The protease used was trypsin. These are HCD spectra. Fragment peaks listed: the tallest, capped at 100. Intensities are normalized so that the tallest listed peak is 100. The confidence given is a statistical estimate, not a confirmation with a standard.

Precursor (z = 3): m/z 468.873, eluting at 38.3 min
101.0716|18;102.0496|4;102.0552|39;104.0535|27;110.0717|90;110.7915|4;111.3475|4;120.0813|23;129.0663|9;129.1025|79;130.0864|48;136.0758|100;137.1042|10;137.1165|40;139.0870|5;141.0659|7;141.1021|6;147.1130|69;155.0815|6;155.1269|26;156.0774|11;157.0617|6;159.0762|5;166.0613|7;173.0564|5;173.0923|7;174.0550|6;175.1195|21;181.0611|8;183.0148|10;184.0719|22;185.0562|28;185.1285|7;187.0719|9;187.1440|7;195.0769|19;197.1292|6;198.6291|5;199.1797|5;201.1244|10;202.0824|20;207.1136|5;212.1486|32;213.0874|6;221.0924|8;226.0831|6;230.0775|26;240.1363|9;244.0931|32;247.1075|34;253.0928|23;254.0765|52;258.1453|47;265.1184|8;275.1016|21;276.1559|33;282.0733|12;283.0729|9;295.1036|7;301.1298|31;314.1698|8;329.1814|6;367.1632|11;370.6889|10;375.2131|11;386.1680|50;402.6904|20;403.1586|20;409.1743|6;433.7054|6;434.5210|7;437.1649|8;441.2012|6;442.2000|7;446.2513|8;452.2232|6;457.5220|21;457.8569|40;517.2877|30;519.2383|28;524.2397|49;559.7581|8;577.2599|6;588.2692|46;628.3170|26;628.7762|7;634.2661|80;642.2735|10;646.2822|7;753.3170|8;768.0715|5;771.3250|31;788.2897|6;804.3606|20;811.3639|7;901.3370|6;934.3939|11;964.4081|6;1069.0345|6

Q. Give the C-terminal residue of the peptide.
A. Lysine (K).

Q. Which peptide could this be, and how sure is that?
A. NDGALYHN[Deamidated]NEEK 0.95

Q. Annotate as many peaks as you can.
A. {"102.0552": "immonium E", "110.0717": "immonium H", "129.1025": "y1-H2O", "130.0864": "y1-NH3", "136.0758": "immonium Y", "147.1130": "y1", "202.0824": "a2", "230.0775": "b2", "244.0931": "DGA internal", "258.1453": "y2-H2O", "276.1559": "y2", "386.1680": "b7 2+", "519.2383": "y4", "524.2397": "y8 2+", "559.7581": "y9 2+", "588.2692": "y10 2+", "634.2661": "y5", "753.3170": "b7-H2O", "771.3250": "y6", "934.3939": "y7"}